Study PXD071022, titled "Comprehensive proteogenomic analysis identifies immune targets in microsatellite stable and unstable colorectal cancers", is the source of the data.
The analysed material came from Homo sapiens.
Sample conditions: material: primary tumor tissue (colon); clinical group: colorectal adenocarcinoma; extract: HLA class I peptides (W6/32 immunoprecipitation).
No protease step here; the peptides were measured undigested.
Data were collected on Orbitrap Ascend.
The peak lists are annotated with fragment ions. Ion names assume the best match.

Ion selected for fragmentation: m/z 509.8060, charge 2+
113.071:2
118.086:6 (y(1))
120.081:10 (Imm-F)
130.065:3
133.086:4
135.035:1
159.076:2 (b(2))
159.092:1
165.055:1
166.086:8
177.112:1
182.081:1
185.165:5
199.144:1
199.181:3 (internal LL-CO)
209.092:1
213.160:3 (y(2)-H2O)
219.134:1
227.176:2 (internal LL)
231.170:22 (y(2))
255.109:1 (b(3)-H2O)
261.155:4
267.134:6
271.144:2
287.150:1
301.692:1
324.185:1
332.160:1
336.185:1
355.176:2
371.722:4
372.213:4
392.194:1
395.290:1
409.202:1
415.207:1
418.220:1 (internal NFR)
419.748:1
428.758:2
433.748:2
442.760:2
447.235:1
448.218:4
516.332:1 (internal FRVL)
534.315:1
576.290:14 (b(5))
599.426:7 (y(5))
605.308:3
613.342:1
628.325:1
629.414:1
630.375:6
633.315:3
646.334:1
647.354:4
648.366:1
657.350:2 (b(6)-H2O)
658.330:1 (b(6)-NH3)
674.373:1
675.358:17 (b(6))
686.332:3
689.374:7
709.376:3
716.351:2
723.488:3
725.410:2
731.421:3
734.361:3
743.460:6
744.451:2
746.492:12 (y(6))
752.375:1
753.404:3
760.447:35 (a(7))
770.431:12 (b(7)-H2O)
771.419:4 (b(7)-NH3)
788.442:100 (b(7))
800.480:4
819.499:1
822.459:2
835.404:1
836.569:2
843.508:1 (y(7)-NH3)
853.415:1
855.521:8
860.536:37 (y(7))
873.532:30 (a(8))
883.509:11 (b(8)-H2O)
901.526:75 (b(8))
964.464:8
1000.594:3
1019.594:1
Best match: GTNFRVLLV (almost certain)
Mods: none | Calculated mass: 1017.5971 Da | Neutral mass: 1017.597 Da | Residues the ladder does not order: G1-T2